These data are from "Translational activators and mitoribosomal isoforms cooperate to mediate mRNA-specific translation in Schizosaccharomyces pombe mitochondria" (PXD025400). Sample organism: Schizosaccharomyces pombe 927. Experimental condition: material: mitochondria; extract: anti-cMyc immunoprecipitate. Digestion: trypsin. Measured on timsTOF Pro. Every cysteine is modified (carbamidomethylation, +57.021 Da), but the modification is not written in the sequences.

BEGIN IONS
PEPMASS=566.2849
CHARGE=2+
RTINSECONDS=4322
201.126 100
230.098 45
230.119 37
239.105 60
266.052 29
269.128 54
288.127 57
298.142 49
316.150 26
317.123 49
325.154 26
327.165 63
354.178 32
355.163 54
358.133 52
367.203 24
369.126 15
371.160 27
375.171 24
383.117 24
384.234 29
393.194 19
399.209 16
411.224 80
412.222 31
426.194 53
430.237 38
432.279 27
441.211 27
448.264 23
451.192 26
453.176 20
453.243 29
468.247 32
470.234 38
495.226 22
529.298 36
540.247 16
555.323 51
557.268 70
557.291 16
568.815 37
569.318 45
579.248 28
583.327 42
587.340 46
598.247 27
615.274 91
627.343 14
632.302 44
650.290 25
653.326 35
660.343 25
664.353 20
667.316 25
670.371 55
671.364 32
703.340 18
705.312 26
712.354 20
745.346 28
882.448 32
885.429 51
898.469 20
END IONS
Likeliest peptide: DLSIAGLNNSQ
Posterior probability: 99%
Modified residues: none
Chemical formula: C46H78N14O19
Share of listed intensity explained: 28%
Backbone bonds with an ion: 6 of 10
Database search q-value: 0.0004
Observed mass: 1130.555 Da
Order not fixed by the main ion series: D1-S3, S10-Q11
Labelled peaks:
  201.126 a2
  298.142 b3-18
  316.150 b3
  411.224 b4-18
  529.298 a6
  557.268 y5-18
  557.291 b6
  615.274 y6-17
  632.302 y6
  670.371 b7
  703.340 y7
  885.429 y9-18
  898.469 b9